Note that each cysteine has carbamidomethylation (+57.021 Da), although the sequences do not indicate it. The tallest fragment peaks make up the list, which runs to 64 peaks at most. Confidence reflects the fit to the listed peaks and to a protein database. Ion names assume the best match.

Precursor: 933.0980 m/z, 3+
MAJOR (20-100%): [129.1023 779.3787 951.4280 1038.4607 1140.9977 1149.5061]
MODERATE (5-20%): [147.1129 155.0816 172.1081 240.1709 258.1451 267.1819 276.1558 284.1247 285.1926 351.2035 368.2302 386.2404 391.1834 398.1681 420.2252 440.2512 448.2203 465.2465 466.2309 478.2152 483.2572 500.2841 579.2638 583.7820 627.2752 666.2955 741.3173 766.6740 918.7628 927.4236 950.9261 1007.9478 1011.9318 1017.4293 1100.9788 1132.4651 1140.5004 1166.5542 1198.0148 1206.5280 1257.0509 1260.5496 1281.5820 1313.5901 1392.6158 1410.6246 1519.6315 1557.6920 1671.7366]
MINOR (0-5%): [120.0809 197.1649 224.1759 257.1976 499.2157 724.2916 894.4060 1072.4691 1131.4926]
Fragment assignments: 147.1129 = y1 +K; 276.1558 = y2 +E; 391.1834 = y3 +D; 478.2152 = y4 +S; 579.2638 = y5 +T; 666.2955 = y6 +S; 779.3787 = y7 +L; 894.4060 = y8 +D; 951.4280 = y9 +G; 1038.4607 = y10 +S; 1166.5542 = y11 +K; 583.7820 = y11 2+; 1281.5820 = y12 +D; 1410.6246 = y13 +E; 1557.6920 = y14 +F; 1671.7366 = y15 +N; 950.9261 = y17 2+ +TQ; 1007.9478 = y18 2+ +N; 1072.4691 = y19 2+ +E; 1100.9788 = y20 2+ +G; 1149.5061 = y21 2+ +P; 1206.5280 = y22 2+ +N; 1257.0509 = y23 2+ +T; 1313.5901 = y24 2+ +I; 129.1023 = y1-H2O; 258.1451 = y2-H2O; 1392.6158 = y13-H2O; 1140.5004 = y21-H2O 2+; 1140.9977 = y21-NH3 2+; 1198.0148 = y22-NH3 2+; 155.0816 = int. PG; 284.1247 = int. PGE; 398.1681 = int. NPGE; 499.2157 = int. PGENT; 627.2752 = int. PGENTQ; 120.0809 = Imm-F
Interpretation: (+42.01)-KITNPGENTQNFEDKSGDLSTSDEK via the M+1 peak, probability 90%
Modifications: acetylation on the N-terminus
Formula: C115H182N32O49
Monoisotopic mass: 2795.2733 Da
Explained intensity: 72%
Bond coverage: 23 of 24
Neutral mass: 2796.272 Da (M+1 peak)
Residues whose order the peaks leave open: T9-Q10

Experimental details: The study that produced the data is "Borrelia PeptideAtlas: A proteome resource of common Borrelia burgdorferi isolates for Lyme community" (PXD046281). Biological source: Borreliella burgdorferi. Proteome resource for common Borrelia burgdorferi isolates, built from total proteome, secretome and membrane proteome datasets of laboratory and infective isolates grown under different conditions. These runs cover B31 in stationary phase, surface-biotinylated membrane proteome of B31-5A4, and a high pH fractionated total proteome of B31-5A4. Recorded for this sample: run type: fraction series; strain: B31-5A4; extract: total proteome, high pH reversed-phase fractionation; fraction: fraction 7.